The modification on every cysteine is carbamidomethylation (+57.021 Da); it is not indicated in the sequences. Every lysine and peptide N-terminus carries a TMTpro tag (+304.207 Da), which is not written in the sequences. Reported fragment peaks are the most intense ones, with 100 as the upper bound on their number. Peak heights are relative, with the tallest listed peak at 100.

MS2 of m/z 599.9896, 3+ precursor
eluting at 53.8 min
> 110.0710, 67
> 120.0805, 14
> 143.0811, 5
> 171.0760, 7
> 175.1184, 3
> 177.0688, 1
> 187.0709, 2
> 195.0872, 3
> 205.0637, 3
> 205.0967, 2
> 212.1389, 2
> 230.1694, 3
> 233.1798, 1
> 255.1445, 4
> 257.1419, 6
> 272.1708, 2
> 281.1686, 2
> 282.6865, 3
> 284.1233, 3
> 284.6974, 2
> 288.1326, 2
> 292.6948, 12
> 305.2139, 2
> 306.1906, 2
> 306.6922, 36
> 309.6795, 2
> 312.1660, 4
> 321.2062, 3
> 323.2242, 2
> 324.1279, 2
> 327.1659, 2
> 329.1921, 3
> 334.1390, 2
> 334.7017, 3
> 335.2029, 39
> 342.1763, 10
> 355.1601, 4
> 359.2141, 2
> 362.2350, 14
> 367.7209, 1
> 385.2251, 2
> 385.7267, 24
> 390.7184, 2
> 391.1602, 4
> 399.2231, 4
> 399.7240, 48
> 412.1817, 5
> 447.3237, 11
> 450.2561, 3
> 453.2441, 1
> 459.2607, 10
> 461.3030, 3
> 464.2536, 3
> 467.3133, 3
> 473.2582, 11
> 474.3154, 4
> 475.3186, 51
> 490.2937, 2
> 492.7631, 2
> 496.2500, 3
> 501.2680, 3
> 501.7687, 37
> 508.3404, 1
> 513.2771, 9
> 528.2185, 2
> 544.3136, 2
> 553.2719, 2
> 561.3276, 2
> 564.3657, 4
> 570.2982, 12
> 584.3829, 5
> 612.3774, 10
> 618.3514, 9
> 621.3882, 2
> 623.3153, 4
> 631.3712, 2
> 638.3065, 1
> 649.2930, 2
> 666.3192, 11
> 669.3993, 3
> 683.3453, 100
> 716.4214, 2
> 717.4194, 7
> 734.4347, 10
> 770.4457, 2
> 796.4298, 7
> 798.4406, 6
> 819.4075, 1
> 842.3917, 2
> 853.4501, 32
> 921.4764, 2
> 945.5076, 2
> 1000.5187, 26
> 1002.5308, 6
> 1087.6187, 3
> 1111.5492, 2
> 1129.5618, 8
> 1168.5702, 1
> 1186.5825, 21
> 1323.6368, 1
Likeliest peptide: GLHGEFGLP(ox)GP(ox)AGPR
Conf.: 75%
Neutral mass: 1796.947 Da
Ions assigned:
  110.0710 Imm-H
  120.0805 Imm-F
  143.0811 P(ox)G-28 internal
  171.0760 P(ox)G internal
  175.1184 y1
  187.0709 GE internal
  195.0872 HG internal
  205.0967 FG internal
  255.1445 y2-17
  257.1419 y5^2
  272.1708 y2
  284.1233 P(ox)GP(ox) internal
  305.2139 cleaved tag
  306.6922 b3^2
  312.1660 y3-17
  324.1279 HGE internal
  329.1921 y3
  334.1390 GEF internal
  335.2029 b4^2
  342.1763 y7^2
  355.1601 P(ox)GP(ox)A internal
  362.2350 b1
  390.7184 b5-18^2
  391.1602 GEFG internal
  399.7240 b5^2
  412.1817 P(ox)GP(ox)AG internal
  447.3237 a2
  464.2536 b6-18^2
  473.2582 b6^2
  475.3186 b2
  492.7631 b7-18^2
  496.2500 y5-17
  501.7687 b7^2
  513.2771 y5
  553.2719 y6-17
  570.2982 y6
  584.3829 a3
  612.3774 b3
  666.3192 y7-17
  669.3993 b4
  683.3453 y7
  770.4457 a5
  796.4298 y8
  798.4406 b5
  853.4501 y9
  945.5076 b6
  1000.5187 y10
  1002.5308 b7
  1111.5492 y11-18
  1129.5618 y11
  1168.5702 y12-18
  1186.5825 y12
  1323.6368 y13

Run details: The sample was taken from Homo sapiens. Protein cleavage by trypsin. Fragment spectra were generated by HCD and measured on Orbitrap Exploris 480.